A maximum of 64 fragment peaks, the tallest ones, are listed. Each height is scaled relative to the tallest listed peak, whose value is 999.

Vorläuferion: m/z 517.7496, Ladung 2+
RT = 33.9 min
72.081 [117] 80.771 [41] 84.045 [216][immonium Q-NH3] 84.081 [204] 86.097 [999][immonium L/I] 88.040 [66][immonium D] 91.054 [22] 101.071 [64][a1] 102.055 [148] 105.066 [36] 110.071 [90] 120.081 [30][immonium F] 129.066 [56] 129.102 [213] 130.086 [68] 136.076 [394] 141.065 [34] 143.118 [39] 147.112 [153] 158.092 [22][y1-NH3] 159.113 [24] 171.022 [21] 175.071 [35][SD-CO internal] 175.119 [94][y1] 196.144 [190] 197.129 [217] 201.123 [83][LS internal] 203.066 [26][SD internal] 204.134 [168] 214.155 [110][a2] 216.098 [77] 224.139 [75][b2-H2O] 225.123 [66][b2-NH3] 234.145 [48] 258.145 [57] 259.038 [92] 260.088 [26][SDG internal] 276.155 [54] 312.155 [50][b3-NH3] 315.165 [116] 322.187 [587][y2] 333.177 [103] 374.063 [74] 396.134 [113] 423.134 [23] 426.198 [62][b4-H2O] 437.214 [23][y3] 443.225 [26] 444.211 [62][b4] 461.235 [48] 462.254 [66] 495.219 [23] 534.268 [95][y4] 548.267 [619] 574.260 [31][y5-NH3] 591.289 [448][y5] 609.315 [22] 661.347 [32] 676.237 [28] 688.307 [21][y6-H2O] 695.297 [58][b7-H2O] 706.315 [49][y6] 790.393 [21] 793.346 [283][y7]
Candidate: QLSDGPDFR
Estimated confidence: 0.99
Mods: none; Calculated mass: 1033.4829 Da; Precursor mass error: +1.7 ppm; Share of listed intensity explained: 49%; Cleavages seen: 7 of 8; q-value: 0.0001

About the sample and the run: Sample from Schistosoma mansoni. Sample conditions: material: esophageal fragment; time: adult, 45 days after mouse infection. Proteolytic enzyme: trypsin.